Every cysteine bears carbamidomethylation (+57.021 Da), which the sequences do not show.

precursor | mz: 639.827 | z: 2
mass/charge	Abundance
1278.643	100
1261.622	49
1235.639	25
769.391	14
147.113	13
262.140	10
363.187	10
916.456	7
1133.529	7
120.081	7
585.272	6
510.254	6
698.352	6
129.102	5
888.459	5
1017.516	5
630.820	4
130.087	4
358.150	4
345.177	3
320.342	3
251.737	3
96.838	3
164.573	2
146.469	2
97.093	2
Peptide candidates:
- (+43.01)-RQQEIAFTDK (confidence 0.75)
Fragment matches: 147.11 y1; 262.14 y2; 363.19 y3; 510.25 y4; 585.27 b4; 698.35 b5; 769.39 b6; 916.46 b7; 1017.52 b8; 129.10 y1-18; 130.09 y1-17; 345.18 y3-18; 630.82 precursor-18^2; 1278.64 precursor; 120.08 Imm-F

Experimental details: organism=Salmonella enterica subsp. enterica serovar Typhimurium str. 14028S. Sample details: strain: 14028s (NCTC 12023); genotype: wild type; material: whole cell lysate; treatment: growth temperature 20 °C; medium: LB medium. For digestion, trypsin was used. The data come from Q Exactive.